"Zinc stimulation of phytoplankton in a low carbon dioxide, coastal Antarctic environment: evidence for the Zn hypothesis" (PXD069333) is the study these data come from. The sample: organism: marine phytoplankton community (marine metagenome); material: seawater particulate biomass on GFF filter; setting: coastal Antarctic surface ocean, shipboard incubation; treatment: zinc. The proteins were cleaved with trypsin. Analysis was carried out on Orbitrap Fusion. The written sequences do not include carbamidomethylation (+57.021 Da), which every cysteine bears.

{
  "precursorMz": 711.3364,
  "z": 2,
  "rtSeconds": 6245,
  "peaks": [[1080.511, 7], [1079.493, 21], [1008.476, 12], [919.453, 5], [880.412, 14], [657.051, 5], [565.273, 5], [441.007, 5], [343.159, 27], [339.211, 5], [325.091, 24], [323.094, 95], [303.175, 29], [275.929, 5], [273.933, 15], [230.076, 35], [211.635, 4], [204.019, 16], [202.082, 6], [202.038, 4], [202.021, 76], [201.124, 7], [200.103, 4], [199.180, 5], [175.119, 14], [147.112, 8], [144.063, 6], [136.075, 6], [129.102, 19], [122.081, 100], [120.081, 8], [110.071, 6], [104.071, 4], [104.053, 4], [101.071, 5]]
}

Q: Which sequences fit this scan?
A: NDLAQSDIFDQR [secure, 99%]

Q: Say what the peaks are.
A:
- y1, 175.119
- y2, 303.175
- y4, 565.273
- y7, 880.412
- y8, 1008.476
- y9, 1079.493
- b2, 230.076
- b3, 343.159
- a2, 202.082
- imm. Q, 101.071
- imm. F, 120.081

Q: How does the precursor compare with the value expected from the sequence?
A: Taking 711.3364 as the calculated m/z, the error equals 0.0 ppm.